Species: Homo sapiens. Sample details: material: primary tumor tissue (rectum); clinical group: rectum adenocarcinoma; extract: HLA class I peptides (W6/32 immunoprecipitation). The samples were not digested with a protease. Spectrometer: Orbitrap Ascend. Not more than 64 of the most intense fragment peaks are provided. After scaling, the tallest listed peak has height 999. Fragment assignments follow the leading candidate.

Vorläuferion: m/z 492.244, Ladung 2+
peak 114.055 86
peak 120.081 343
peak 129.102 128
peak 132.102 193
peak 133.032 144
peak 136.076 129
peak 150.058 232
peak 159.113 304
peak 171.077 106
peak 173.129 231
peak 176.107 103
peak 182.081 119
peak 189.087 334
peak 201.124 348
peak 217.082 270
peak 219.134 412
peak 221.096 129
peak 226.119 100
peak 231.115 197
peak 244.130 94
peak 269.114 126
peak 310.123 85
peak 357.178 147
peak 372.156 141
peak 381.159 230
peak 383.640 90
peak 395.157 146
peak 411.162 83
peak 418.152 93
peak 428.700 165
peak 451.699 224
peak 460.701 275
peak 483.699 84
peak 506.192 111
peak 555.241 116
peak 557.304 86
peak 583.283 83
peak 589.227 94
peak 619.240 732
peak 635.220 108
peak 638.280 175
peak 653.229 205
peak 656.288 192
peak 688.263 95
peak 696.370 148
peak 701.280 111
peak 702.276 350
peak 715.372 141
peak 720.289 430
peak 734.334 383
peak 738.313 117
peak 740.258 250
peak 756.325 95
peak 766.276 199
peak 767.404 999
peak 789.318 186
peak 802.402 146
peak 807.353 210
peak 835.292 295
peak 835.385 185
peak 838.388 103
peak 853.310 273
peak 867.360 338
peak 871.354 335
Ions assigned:
* 182.081 = y1 +Y
* 269.114 = y2 +S
* 583.283 = y5 +RSA
* 696.370 = y6 +L
* 767.404 = y7 +A
* 217.082 = b2 +SE
* 557.304 = b5 +ALR
* 715.372 = b7 +SA
* 802.402 = b8 +S
* 189.087 = a2
* 136.076 = Imm-Y
Candidates, best first:
- SEALRSASY (prob. 99%)
Mods: none | Elemental formula: C41H66N12O16 | Calculated monoisotopic mass: 982.4720 Da | Explained intensity: 20% | Bonds covered: 6 of 8 | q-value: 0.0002 | Source protein: Calcitonin gene-related peptide type 1 receptor (CALCRL, Q16602) | Observed mass: 982.473 Da | Order not shown by the fragments: S1-E2, S6-A7